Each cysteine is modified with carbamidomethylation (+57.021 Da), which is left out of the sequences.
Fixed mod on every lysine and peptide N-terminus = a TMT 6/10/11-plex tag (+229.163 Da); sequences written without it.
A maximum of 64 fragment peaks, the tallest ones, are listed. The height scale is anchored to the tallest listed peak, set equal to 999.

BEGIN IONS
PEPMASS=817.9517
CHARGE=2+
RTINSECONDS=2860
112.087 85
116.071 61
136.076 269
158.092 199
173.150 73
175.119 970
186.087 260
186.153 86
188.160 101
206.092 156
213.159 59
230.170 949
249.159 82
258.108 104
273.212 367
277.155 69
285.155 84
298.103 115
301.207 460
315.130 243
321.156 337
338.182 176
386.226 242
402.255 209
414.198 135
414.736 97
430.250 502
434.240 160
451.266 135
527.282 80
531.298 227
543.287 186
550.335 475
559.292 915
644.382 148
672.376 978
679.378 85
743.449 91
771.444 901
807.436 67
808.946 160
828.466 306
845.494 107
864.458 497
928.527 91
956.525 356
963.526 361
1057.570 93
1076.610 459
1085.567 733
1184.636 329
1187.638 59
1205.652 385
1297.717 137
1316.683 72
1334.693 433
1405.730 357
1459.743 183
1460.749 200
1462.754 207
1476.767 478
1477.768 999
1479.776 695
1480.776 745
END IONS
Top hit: AEELVGQEVLYR
Certainty: very high, 99%
Also possible: nothing close
Modifications: only the fixed ones | Theoretical neutral mass: 1633.8878 Da | Error: +0.6 ppm | Cleavages seen: 11 of 11 | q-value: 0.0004 | Taxon: Rattus norvegicus | Order taken from the database: none
Annotation:
175.119,y1
338.182,y2
451.266,y3
550.335,y4
679.378,y5
807.436,y6
864.458,y7
963.526,y8
1076.610,y9
1205.652,y10
1334.693,y11
301.207,b1
430.250,b2
559.292,b3
672.376,b4
771.444,b5
828.466,b6
956.525,b7
1085.567,b8
1184.636,b9
1297.717,b10
158.092,y1-NH3
321.156,y2-NH3
434.240,y3-NH3
1187.638,y10-H2O
1316.683,y11-H2O
273.212,a1
402.255,a2
531.298,a3
644.382,a4
743.449,a5
928.527,a7
1057.570,a8
808.946,precursor-H2O++
186.087,internal GQ
213.159,internal LV
249.159,internal LY-CO
258.108,internal QE
277.155,internal LY
285.155,internal VGQ
315.130,internal GQE
414.198,internal VGQE
112.087,immonium R-NH3
136.076,immonium Y
230.170,intact tag

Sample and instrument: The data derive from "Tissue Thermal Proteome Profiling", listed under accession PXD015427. This one is from Rattus norvegicus. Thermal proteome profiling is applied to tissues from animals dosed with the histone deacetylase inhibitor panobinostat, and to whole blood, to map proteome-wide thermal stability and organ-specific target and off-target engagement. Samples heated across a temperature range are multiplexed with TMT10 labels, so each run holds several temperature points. Cleaved with trypsin. Spectra were acquired by HCD fragmentation; the instrument was Q Exactive.